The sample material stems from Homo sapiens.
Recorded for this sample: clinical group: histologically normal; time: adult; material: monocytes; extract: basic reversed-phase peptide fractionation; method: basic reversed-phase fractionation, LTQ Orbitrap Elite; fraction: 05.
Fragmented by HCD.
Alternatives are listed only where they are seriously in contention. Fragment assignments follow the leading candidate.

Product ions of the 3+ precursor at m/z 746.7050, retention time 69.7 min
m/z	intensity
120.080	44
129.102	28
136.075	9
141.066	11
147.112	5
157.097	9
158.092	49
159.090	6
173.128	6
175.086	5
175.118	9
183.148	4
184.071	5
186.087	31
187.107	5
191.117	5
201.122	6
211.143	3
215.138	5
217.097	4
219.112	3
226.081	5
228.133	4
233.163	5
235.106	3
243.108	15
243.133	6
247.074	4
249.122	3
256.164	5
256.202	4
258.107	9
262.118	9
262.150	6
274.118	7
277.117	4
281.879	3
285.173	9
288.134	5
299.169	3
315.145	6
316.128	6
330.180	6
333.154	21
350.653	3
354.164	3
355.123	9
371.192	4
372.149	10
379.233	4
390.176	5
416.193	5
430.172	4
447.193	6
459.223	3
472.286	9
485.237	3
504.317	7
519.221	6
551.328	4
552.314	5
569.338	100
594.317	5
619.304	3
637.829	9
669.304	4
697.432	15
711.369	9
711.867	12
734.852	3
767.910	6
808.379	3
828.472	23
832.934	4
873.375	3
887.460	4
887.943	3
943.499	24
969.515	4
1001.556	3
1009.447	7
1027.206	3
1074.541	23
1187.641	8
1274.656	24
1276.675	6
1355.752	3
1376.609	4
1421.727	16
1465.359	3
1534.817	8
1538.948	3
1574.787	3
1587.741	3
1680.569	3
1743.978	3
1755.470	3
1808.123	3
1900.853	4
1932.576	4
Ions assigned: 175.118: y1 +R, 262.150: y2 +S, 472.286: y4 +PI, 569.338: y5 +P, 285.173: y5++, 697.432: y6 +K, 828.472: y7 +M, 943.499: y8 +D, 1074.541: y9 +M, 594.317: y10++ +L, 1274.656: y11 +S, 637.829: y11++, 1421.727: y12 +F, 711.369: y12++, 1534.817: y13 +L, 767.910: y13++, 186.087: b2 +NA, 333.154: b3 +F, 447.193: b4 +N, 228.133: y4-NH3++, 551.328: y5-H2O, 552.314: y5-NH3, 887.460: y15-H2O++, 887.943: y15-NH3++, 315.145: b3-H2O, 316.128: b3-NH3, 430.172: b4-NH3, 158.092: a2, 173.128: int. SL-CO, 183.148: int. PI-CO, 191.117: int. AF-CO, 201.122: int. SL, 211.143: int. PI, 215.138: int. EL-CO, 217.097: int. FS-H2O, 219.112: int. AF, 235.106: int. FS, 243.108: int. NQ, 243.133: int. EL, 247.074: int. MD, 258.107: int. QE, 262.118: int. FN, 371.192: int. QEL, 372.149: int. NQE, 390.176: int. FNQ, 485.237: int. NQEL, 519.221: int. FNQE, 120.080: imm F, 711.867: y12++ iso1
Possible sequences:
* NAFNQELFSLMDMKPPISR (0.99)
Mods: none | Calculated mass: 2237.0973 Da | Intensity explained: 70% | From protein: SR-related and CTD-associated factor 4 (SCAF4, O95104) | Location: 5-23 | Taxon: Homo sapiens